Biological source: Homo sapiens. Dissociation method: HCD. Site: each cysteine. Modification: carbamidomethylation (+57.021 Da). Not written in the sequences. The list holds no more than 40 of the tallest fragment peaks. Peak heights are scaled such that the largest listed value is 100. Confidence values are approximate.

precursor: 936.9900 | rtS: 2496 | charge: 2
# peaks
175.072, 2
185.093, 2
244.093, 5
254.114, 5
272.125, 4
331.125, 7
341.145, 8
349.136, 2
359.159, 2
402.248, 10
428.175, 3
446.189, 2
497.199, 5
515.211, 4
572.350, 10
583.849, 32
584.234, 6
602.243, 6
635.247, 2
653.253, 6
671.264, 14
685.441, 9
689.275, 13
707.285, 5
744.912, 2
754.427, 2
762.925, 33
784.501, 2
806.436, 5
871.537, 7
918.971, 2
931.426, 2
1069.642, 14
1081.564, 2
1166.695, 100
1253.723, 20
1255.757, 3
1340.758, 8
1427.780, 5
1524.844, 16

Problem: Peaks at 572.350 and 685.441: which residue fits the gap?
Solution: Gap: 113.091 | Match: leucine or isoleucine (L/I) | Residue mass: 113.084

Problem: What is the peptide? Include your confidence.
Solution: SSSSPSSSPPTSVLGLGGLR (almost certain)

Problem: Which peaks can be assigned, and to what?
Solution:
402.248 → y4
572.350 → y6
685.441 → y7
784.501 → y8
871.537 → y9
1069.642 → y11
1166.695 → y12
583.849 → y12 2+
1253.723 → y13
1340.758 → y14
1427.780 → y15
1524.844 → y16
762.925 → y16 2+
806.436 → y17 2+
175.072 → b2
349.136 → b4
446.189 → b5
707.285 → b8
244.093 → b3-H2O
331.125 → b4-H2O
428.175 → b5-H2O
515.211 → b6-H2O
602.243 → b7-H2O
689.275 → b8-H2O
185.093 → internal SP
254.114 → internal SSP-H2O
272.125 → internal SSP
359.159 → internal SSSP

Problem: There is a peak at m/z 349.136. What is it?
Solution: The identity of the m/z 349.136 peak is b4: the first 4 residues (SSSS), charge 1+.

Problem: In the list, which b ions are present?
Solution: b2, b4, b5 and b8.

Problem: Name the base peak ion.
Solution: At m/z 1166.695: y12, corresponding to the last 12 residues (PPTSVLGLGGLR), charge 1+.

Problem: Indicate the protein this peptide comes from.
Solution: Dual specificity protein phosphatase 7 (DUSP7, Q16829), residues 192 to 211.